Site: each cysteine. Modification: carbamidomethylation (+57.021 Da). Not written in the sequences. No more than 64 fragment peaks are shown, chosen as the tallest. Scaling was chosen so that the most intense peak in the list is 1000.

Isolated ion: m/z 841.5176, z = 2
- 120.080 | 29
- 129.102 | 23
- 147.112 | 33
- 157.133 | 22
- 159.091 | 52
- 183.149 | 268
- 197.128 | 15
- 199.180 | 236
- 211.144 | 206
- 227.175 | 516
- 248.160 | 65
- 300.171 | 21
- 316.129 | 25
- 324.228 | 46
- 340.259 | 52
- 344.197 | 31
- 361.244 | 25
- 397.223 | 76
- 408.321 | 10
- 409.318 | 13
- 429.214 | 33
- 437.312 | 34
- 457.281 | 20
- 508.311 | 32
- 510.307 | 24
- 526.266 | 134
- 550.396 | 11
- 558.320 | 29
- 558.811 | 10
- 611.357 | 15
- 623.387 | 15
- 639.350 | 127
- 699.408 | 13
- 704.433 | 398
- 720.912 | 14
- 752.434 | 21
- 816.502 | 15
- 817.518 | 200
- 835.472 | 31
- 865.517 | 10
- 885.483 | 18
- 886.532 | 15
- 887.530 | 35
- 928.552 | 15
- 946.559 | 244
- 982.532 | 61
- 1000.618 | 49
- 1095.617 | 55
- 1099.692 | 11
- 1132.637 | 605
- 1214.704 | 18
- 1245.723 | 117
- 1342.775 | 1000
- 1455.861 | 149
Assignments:
Imm-F 120.080
y1-H2O 129.102
y1 147.112
Imm-W 159.091
internal LP-CO 183.149
internal PV 197.128
a2 199.180
internal LP 211.144
b2 227.175
y2 248.160
internal LW 300.171
internal WE 316.129
internal LLP 324.228
b3 340.259
internal PVF 344.197
y3 361.244
internal PLW 397.223
a4 409.318
internal LWE 429.214
b4 437.312
internal LPVF 457.281
y4 508.311
internal LPLW 510.307
internal PLWE 526.266
b5 550.396
internal PLWEL 639.350
y6 704.433
y7 817.518
b7 865.517
y8-H2O 928.552
y8 946.559
y9 1132.637
y10 1245.723
y11 1342.775
y12 1455.861
Sequence: LLLPLWELPVFITK (prob. 99%)
PTMs: none | Formula: C86H136N16O18 | Theoretical neutral mass: 1681.0219 Da | Cleavages seen: 11 of 13 | Neutral mass: 1681.021 Da

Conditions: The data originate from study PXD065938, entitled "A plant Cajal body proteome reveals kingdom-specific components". The sample was obtained from Nicotiana benthamiana. Sample details: material: leaf nuclear fractions and isolated Cajal bodies; extract: fluorescence-activated sorted nuclei and particles, crosslink reversed; method: label-free, Orbitrap Exploris 480, top20 HCD; pooled peak list. The digest was prepared with trypsin. Charge deconvolution was applied to those fragments whose charge was readable.